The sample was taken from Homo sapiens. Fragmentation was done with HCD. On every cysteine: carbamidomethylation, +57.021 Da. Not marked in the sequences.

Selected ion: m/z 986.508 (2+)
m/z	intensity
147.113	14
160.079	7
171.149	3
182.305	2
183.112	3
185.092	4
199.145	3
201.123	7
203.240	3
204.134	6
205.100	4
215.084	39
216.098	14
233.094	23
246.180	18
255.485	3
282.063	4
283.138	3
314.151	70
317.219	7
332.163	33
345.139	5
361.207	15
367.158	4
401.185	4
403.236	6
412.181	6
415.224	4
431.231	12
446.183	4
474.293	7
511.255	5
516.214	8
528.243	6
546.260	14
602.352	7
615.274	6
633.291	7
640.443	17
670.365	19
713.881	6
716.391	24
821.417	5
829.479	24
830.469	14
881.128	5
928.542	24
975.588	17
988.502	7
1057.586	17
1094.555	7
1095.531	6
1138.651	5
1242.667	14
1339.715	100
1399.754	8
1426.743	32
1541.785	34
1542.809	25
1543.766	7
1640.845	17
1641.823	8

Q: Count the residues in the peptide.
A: The peptide has 18 residues.

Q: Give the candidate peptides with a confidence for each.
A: MTVVDSPGQEVLNQLDVK [near certain]

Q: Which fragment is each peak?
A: 147.113 = y1; 171.149 = int. VV-CO; 183.112 = int. TV-H2O; 185.092 = int. SP; 199.145 = int. VV; 201.123 = int. TV; 205.100 = a2; 215.084 = b2-H2O; 233.094 = b2; 246.180 = y2; 283.138 = int. PGQ; 314.151 = b3-H2O; 332.163 = b3; 361.207 = y3; 403.236 = a4; 412.181 = int. PGQE; 431.231 = b4; 474.293 = y4; 528.243 = b5-H2O; 546.260 = b5; 602.352 = y5; 615.274 = b6-H2O; 633.291 = b6; 670.365 = y12 2+; 713.881 = y13 2+; 716.391 = y6; 829.479 = y7; 928.542 = y8; 1057.586 = y9; 1242.667 = y11; 1339.715 = y12; 1426.743 = y13; 1541.785 = y14; 1640.845 = y15

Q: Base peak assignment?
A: The annotation at m/z 1339.715 is y12, which stands for the last 12 residues (PGQEVLNQLDVK), charge 1+.

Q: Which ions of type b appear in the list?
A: b2, b3, b4, b5 and b6.

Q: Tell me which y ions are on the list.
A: y1, y2, y3, y4, y5, y6, y7, y8, y9, y11, y12, y13, y14 and y15.